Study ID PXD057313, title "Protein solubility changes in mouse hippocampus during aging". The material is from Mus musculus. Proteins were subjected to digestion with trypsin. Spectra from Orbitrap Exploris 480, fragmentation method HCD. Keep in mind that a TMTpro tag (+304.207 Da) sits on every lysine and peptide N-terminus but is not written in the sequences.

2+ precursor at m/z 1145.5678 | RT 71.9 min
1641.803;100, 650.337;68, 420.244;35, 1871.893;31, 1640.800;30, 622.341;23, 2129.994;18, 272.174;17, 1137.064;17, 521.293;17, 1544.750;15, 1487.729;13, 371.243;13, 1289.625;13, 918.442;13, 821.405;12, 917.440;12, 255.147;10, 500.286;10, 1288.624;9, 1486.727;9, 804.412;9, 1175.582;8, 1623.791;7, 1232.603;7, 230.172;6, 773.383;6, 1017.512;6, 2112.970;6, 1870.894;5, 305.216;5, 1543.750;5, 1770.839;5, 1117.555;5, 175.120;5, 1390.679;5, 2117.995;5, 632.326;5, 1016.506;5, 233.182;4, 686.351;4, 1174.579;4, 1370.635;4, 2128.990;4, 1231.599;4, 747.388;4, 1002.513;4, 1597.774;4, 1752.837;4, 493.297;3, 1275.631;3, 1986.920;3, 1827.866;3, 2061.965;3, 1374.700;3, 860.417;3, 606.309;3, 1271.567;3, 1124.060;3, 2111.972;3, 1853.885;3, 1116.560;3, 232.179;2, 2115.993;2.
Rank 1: DTEPGPTGGGTVGSSGEEVPR
Chance of being right: 99%
Modifications: only the fixed ones
Precursor mass error: +7.2 ppm
Intensity explained: 58%
Protein's organism: Mus musculus
Measured neutral mass: 2289.121 Da
Order taken from the database: P6-T7, G16-E17
Fragment matches: 175.12 (y1) | 272.17 (y2) | 371.24 (y3) | 500.29 (y4) | 686.35 (y6) | 773.38 (y7) | 860.42 (y8) | 917.44 (y9) | 1016.51 (y10) | 1117.56 (y11) | 1174.58 (y12) | 1231.60 (y13) | 1288.62 (y14) | 1486.73 (y16) | 1543.75 (y17) | 1640.80 (y18) | 1870.89 (y20) | 420.24 (b1) | 521.29 (b2) | 650.34 (b3) | 747.39 (b4) | 804.41 (b5) | 1002.51 (b7) | 1116.56 (b9) | 255.15 (y2-NH3) | 632.33 (b3-H2O) | 493.30 (a2) | 622.34 (a3) | 1137.06 (p-NH3++) | 305.22 (tag ion) | 918.44 (y9 isotope) | 1017.51 (y10 isotope) | 1289.63 (y14 isotope) | 1487.73 (y16 isotope)